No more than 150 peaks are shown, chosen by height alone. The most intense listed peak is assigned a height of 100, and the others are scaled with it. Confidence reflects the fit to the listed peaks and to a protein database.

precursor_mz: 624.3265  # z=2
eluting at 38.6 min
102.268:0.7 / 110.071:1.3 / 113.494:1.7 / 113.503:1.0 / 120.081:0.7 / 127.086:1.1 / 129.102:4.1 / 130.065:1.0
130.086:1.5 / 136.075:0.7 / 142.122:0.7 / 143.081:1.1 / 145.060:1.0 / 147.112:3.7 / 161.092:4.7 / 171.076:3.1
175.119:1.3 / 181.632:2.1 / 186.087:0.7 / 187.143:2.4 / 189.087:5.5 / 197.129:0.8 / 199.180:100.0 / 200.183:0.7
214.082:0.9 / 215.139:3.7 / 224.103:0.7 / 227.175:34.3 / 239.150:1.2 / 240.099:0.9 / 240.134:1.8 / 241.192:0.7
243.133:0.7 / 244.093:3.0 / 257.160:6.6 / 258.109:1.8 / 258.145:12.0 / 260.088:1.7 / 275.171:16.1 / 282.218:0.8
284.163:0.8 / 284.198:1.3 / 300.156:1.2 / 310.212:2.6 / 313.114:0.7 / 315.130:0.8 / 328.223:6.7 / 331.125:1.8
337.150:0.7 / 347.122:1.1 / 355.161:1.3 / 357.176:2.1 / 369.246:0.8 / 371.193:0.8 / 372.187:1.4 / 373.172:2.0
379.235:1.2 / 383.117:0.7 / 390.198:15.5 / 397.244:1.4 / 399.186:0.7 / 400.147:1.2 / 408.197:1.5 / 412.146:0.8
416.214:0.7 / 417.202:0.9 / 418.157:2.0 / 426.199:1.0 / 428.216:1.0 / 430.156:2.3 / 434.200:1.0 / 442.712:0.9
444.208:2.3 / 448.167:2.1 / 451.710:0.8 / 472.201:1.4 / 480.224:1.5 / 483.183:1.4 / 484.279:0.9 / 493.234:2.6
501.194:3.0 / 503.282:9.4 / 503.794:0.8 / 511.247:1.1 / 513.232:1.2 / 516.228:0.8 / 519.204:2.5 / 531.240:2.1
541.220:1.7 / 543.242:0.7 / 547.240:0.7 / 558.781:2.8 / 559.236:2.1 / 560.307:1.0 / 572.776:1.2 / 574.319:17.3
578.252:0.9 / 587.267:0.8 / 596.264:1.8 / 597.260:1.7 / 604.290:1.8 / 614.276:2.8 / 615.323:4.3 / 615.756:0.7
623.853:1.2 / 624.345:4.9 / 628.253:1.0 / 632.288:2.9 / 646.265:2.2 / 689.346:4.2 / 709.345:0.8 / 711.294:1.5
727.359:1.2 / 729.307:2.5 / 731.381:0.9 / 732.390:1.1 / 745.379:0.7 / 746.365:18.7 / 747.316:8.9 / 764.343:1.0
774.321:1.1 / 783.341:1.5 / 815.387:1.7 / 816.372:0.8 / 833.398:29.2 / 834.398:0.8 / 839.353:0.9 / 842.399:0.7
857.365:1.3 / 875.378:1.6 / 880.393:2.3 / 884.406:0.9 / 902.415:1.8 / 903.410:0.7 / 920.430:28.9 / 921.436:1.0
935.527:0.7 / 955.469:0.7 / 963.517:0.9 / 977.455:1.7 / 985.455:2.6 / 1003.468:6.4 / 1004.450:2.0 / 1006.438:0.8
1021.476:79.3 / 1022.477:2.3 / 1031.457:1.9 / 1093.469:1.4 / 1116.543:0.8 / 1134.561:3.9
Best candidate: LITSSGDALDQK
Confidence: firm
Next best: none close
PTMs: none
Intensity explained: 78%
Bonds covered: 11 of 11
Termini: one end was not made by the enzyme
Order not fixed by the main ion series: none
Ion assignments:
147.112 y1
275.171 y2
390.198 y3
503.282 y4
574.319 y5
689.346 y6
746.365 y7
833.398 y8
417.202 y8++
920.430 y9
1021.476 y10
511.247 y10++
1134.561 y11
227.175 b2
328.223 b3
745.379 b8
129.102 y1-H2O
130.086 y1-NH3
257.160 y2-H2O
258.145 y2-NH3
372.187 y3-H2O
373.172 y3-NH3
815.387 y8-H2O
816.372 y8-NH3
408.197 y8-H2O++
902.415 y9-H2O
451.710 y9-H2O++
1003.468 y10-H2O
1004.450 y10-NH3
1116.543 y11-H2O
558.781 y11-H2O++
310.212 b3-H2O
397.244 b4-H2O
484.279 b5-H2O
727.359 b8-H2O
955.469 b10-H2O
199.180 a2
615.323 p-H2O++
145.060 SG internal
161.092 TS-CO internal
171.076 TS-H2O internal
187.143 IT-CO internal
189.087 TS internal
197.129 IT-H2O internal
215.139 IT internal
244.093 DQ internal
260.088 SGD internal
300.156 DAL internal
331.125 SGDA internal
347.122 SSGD internal
357.176 LDQ internal
428.216 ALDQ internal
200.183 a2 iso1
834.398 y8 iso1
903.410 y9-H2O iso1
921.436 y9 iso1
1022.477 y10 iso1

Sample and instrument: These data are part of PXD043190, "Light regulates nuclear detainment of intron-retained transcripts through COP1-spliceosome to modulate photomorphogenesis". Sample source (organism): Arabidopsis thaliana. Sample conditions: genotype: DCS2 overexpression (YFP tag); treatment: immunoprecipitation bait DCS2 (YFP tag). Digested with trypsin. Instrument: Orbitrap Fusion (fragmentation by HCD).